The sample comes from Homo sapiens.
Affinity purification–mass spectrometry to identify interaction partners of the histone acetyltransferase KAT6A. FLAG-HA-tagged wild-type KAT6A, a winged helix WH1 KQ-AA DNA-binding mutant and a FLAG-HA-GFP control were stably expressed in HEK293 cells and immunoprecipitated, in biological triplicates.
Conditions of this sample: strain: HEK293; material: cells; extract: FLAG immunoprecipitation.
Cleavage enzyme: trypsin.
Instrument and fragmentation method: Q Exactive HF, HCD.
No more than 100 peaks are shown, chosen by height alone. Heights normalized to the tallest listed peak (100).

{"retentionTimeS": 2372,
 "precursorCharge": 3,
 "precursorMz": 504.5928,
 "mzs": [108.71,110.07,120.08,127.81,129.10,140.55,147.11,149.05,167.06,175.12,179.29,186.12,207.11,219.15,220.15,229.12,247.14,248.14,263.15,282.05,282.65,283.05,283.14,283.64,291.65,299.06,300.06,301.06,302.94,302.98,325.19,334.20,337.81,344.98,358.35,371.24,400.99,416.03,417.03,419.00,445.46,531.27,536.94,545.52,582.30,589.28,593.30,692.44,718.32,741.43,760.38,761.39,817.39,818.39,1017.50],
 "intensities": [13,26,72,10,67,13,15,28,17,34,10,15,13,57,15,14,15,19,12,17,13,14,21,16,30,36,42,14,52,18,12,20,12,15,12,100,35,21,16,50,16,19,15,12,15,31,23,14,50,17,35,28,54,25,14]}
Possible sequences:
  KASAHSIVECDPVR (confident, 99%)
Modified residues: none; Monoisotopic mass: 1510.7562 Da; Intensity explained: 33%; Source protein: Kinesin-like protein KIF11 (KIF11, P52732); Taxon: Homo sapiens; Precursor neutral mass: 1510.757 Da; Order not fixed by the main ion series: K1-H5, C10-D11, P12-V13
Peak assignments:
- 371.24: y3
- 817.39: y7
- 718.32: y6
- 175.12: y1
- 589.28: y5
- 291.65: b6²⁺
- 110.07: Imm-H
- 818.39: y7+i
- 283.14: b6-NH3²⁺
- 248.14: b5²⁺
- 283.64: b6-NH3²⁺+i
- 582.30: b6
- 186.12: y3²⁺
- 1017.50: y9
- 282.65: b6-H2O²⁺